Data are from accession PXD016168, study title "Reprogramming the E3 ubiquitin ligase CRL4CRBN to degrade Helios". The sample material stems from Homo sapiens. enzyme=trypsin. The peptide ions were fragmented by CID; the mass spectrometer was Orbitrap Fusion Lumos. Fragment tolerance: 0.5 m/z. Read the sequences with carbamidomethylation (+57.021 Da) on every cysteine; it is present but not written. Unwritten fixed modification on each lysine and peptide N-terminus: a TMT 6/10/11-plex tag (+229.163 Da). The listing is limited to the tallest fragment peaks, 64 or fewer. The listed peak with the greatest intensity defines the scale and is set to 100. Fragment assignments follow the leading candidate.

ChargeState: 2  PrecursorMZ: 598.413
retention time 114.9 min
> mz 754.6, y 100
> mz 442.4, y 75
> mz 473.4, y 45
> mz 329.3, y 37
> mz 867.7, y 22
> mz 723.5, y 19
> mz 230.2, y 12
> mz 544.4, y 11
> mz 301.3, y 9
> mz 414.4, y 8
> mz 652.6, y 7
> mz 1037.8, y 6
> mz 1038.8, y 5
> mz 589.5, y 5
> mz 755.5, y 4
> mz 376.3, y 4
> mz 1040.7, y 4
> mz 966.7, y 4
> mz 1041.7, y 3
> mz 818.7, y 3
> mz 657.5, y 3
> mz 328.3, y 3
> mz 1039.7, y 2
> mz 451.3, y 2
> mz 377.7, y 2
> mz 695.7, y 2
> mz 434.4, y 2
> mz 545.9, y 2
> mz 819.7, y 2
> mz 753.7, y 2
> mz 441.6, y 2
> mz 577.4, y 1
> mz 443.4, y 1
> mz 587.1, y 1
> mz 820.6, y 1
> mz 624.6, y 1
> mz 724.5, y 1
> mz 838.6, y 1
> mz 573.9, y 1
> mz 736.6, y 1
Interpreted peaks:
y1+: 376.3
y2+: 473.4
y3+: 544.4
y4+: 657.5
y5+: 754.6
y6+: 867.7
b1+: 329.3
b2+: 442.4
b4+: 652.6
b5+: 723.5
a1+: 301.3
a2+: 414.4
precursor-H2O++: 589.5
b2+ iso1: 443.4
b5+ iso1: 724.5
y5+ iso1: 755.5
Rank 1: VIPLAPK - 99%
Modified residues: only the fixed ones | Elemental formula: C52[13C]8H104N10[15N]2O12 | Calculated mass: 1194.8106 Da | Bonds covered: 6 of 6 | Protein's organism: Homo sapiens | Observed mass: 1194.811 Da | Residues whose order the peaks leave open: none